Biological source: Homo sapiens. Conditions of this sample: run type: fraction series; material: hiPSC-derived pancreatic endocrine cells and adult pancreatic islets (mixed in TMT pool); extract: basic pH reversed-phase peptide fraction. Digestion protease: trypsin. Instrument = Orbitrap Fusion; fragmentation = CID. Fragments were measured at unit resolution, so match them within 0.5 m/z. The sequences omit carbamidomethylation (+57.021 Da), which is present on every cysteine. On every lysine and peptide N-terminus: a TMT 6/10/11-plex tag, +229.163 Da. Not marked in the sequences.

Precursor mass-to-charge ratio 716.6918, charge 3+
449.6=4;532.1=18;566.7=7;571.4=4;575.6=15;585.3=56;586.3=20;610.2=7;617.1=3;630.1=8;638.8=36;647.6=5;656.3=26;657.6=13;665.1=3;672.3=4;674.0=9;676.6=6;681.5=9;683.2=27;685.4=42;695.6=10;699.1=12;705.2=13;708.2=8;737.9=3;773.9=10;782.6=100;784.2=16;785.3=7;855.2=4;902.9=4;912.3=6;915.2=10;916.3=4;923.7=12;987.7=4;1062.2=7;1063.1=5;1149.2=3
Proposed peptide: NLNTDQFSSGAQAPNAQR (99%)
Molecular formula: C86[13C]4H143N28[15N]O32
Monoisotopic mass: 2147.0558 Da
Mass error: -1.1 ppm
Matched intensity: 58%
Bond coverage: 12 of 17
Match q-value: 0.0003
Protein: Grainyhead-like protein 1 homolog (GRHL1, Q9NZI5)
Position in protein: 189-206
Order not shown by the fragments: L2-T4, P14-A16, Q17-R18
Peak labels:
449.6=4 <unknown>;532.1=18 <unknown>;566.7=7 <unknown>;571.4=4 <unknown>;575.6=15 <unknown>;585.3=56 <y5>;586.3=20 <y5 M+1>;610.2=7 <unknown>;617.1=3 <y12^2>;630.1=8 <unknown>;638.8=36 <unknown>;647.6=5 <unknown>;656.3=26 <y6>;657.6=13 <unknown>;665.1=3 <unknown>;672.3=4 <b4>;674.0=9 <unknown>;676.6=6 <unknown>;681.5=9 <y13^2>;683.2=27 <b11^2>;685.4=42 <unknown>;695.6=10 <unknown>;699.1=12 <unknown>;705.2=13 <unknown>;708.2=8 <unknown>;737.9=3 <b12-H2O^2>;773.9=10 <unknown>;782.6=100 <b13^2>;784.2=16 <y7>;785.3=7 <y7 M+1>;855.2=4 <y8>;902.9=4 <y17^2>;912.3=6 <y9>;915.2=10 <b6>;916.3=4 <b6 M+1>;923.7=12 <b16^2>;987.7=4 <unknown>;1062.2=7 <b7>;1063.1=5 <b7 M+1>;1149.2=3 <b8>